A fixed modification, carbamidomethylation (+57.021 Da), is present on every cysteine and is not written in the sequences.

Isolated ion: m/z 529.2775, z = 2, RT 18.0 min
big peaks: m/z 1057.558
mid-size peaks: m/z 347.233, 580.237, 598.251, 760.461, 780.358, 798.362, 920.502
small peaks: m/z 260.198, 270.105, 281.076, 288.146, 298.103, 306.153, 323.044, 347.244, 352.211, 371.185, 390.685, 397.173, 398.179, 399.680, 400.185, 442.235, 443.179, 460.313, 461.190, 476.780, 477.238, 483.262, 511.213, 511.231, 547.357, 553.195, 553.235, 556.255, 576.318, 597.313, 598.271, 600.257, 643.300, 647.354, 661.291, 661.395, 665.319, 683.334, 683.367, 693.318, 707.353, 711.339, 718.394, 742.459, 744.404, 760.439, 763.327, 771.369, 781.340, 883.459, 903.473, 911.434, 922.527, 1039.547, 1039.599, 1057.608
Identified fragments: 260.198 (y2 +LK), 347.233 (y3 +S), 460.313 (y4 +I), 547.357 (y5 +S), 661.395 (y6 +N), 760.461 (y7 +V), 920.502 (y8 +C), 298.103 (b2 +HC), 397.173 (b3 +V), 511.213 (b4 +N), 598.251 (b5 +S), 711.339 (b6 +I), 798.362 (b7 +S), 399.680 (b7 2+), 911.434 (b8 +L), 742.459 (y7-H2O), 903.473 (y8-NH3), 580.237 (b5-H2O), 693.318 (b6-H2O), 780.358 (b7-H2O), 781.340 (b7-NH3), 390.685 (b7-H2O 2+), 270.105 (a2), 683.334 (a6), 883.459 (a8), 1057.558 (precursor)
Likeliest peptide: HCVNSISLK
Estimated confidence: near certain
Modifications: only the fixed ones
Chemical formula: C44H76N14O14S
Precursor mass error: +1.7 ppm
Share of listed intensity explained: 70%
Cleavages seen: 8 of 8
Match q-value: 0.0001
Residues the ladder does not order: none

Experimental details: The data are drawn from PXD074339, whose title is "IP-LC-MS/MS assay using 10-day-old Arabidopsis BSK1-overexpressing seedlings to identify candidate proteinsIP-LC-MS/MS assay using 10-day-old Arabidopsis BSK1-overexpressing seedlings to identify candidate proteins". Organism(s): Arabidopsis thaliana. Recorded for this sample: material: seedlings; time: 10 days; extract: anti-GFP immunoprecipitation. Peptides were generated by digestion with trypsin. Acquisition details: instrument timsTOF Pro, fragmentation CID.